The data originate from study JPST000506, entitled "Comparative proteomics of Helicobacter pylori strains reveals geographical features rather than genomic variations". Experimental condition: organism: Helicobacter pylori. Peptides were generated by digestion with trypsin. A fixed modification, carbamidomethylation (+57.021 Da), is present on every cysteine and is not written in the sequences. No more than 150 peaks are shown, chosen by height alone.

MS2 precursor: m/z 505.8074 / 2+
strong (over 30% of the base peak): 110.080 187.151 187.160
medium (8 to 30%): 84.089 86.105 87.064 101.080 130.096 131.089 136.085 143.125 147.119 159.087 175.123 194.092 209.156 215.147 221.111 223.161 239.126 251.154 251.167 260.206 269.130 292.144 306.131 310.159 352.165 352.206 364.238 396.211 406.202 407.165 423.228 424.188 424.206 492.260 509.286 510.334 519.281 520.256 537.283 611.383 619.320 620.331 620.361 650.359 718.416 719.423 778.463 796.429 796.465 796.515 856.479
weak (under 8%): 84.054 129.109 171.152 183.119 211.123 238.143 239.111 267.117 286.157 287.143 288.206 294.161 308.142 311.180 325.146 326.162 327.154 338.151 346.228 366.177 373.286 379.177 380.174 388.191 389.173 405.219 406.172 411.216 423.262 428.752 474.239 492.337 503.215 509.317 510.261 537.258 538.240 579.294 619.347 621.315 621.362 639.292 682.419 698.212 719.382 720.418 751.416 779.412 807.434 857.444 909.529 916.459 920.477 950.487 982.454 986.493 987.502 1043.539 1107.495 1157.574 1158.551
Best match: TLNATHLIK [0.90]
Theoretical neutral mass: 1009.5920 Da | Precursor mass error: +8.1 ppm | Share of listed intensity explained: 7% | Bond coverage: 7 of 8 | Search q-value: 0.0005 | Observed mass: 1009.600 Da | Order taken from the database: I8-K9
Interpreted peaks: y3 (373.286); y4 (510.334); y5 (611.383); y6 (682.419); b7 (751.416); y7-H2O (778.463); y7 (796.465); y8 (909.529)